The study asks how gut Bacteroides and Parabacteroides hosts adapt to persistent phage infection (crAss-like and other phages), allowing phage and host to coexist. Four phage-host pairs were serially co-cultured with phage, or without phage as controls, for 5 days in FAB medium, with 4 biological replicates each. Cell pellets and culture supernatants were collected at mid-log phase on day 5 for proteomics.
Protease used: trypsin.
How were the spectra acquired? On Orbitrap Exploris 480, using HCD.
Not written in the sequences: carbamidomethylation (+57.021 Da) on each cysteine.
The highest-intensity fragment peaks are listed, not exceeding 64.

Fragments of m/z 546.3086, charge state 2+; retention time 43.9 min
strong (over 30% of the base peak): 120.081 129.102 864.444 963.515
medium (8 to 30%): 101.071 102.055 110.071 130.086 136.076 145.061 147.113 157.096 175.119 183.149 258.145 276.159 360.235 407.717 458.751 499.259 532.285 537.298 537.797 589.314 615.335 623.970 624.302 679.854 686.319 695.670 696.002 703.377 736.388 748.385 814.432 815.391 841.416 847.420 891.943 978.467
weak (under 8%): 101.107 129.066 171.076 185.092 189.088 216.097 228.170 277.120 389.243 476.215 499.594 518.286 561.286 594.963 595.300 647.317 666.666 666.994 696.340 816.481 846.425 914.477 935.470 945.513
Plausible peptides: {"KVQFAEIEK": "99%"}
Modifications: none
Formula: C50H82N12O15
Calculated mass: 1090.6023 Da
Bond coverage: 8 of 8
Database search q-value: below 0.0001
Protein match: Phenylalanine--tRNA ligase beta subunit (pheT, A0A6N2S8Z9)
Precursor neutral mass: 1090.603 Da
Residues whose order the peaks leave open: none
Annotation: y1+ = 147.11; y2+ = 276.16; y3+ = 389.24; y4+ = 518.29; y5+ = 589.31; y6+ = 736.39; y7+ = 864.44; y8+ = 963.52; b2+ = 228.17; b6+ = 703.38; b8+ = 945.51; y1-H2O+ = 129.10; y1-NH3+ = 130.09; y2-H2O+ = 258.15; y7-H2O+ = 846.43; y7-NH3+ = 847.42; a1+ = 101.11; parent-H2O++ = 537.30; parent-NH3++ = 537.80; int(QFAE) = 476.22; imm(Q) = 101.07; imm(E) = 102.06; imm(F) = 120.08